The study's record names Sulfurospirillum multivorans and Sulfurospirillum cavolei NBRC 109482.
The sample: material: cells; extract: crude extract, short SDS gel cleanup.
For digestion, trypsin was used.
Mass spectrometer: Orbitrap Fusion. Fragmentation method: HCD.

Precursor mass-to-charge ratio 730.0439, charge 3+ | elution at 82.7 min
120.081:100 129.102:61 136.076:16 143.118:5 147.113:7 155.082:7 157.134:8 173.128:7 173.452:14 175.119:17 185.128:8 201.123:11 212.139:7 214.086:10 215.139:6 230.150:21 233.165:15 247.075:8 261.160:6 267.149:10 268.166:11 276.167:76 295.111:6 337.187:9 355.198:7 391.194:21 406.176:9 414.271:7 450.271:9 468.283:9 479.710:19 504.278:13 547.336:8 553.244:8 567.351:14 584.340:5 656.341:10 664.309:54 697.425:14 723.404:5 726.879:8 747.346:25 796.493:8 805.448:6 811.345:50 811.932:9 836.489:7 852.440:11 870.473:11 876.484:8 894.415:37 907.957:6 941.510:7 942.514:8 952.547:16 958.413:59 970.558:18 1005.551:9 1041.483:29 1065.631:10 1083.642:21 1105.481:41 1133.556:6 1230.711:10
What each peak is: 175.119 -> y1 +R, 276.167 -> y2 +T, 391.194 -> y3 +D, 504.278 -> y4 +L, 664.309 -> y5 +C(cam), 811.345 -> y6 +M(ox), 406.176 -> y6++, 958.413 -> y7 +F, 479.710 -> y7++, 1105.481 -> y8 +F, 553.244 -> y8++, 230.150 -> b2 +TK, 584.340 -> b6, 697.425 -> b7 +I, 796.493 -> b8 +V, 970.558 -> b10 +SS, 1083.642 -> b11 +L, 1230.711 -> b12 +F, 747.346 -> y6-CH4SO, 894.415 -> y7-CH4SO, 1041.483 -> y8-CH4SO, 212.139 -> b2-H2O, 952.547 -> b10-H2O, 1065.631 -> b11-H2O, 155.082 -> PG internal, 173.128 -> IS-CO internal, 201.123 -> IS internal, 233.165 -> LF-CO internal, 261.160 -> LF internal, 268.166 -> PGI internal, 295.111 -> FM(ox) internal, 355.198 -> PGIS internal, 468.283 -> PGISI internal, 567.351 -> PGISIV internal, 120.081 -> immonium F
Sequence: TKPGISIVSSLFFM(ox)C(cam)LDTR
Probability correct: 99%
Modifications: oxidation on M14 and carbamidomethylation on C15
Molecular formula: C97H158N24O29S2
Monoisotopic mass: 2187.1068 Da
Precursor error: +1.4 ppm
Backbone bonds with an ion: 13 of 18
Precursor neutral mass: 2187.110 Da
Order taken from the database: T1-K2, P3-S6